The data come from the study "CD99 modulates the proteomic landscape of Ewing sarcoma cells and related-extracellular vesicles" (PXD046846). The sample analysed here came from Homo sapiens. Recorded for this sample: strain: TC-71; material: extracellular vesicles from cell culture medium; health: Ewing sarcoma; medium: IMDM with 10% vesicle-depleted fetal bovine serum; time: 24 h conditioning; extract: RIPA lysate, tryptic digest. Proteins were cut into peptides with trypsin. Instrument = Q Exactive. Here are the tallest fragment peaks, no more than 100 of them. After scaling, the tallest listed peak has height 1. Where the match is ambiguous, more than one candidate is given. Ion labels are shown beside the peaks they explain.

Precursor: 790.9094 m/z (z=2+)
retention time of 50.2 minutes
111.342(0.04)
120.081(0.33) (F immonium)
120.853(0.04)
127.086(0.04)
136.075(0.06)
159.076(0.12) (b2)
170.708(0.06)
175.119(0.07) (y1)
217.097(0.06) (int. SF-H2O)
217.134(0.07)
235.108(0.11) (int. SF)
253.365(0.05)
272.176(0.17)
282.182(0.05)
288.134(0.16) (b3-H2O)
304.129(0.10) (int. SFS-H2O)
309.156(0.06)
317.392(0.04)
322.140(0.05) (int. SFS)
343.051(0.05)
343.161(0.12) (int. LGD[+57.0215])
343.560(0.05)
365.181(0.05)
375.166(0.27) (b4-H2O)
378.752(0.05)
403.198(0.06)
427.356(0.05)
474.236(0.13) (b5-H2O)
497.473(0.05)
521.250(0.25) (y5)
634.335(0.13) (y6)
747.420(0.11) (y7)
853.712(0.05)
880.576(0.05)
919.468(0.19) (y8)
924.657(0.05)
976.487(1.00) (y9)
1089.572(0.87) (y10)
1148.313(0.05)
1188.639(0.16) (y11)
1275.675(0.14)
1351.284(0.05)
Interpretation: ASFSVLGD[+57.0215]ILGSAMR
Probability: 0.90
PTMs: carbamidomethylation on D8 | Molecular formula: C68H113N19O22S | Calculated mass: 1579.8028 Da | Error: +0.9 ppm | Intensity explained: 75% | Backbone bonds with an ion: 9 of 14 | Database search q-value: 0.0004 | Protein match: Alpha-2-macroglobulin (A2M, Q7SIH1) | Protein positions: 983-997 | Observed mass: 1579.804 Da | Order taken from the database: A1-S2, F3-S4, G11-M14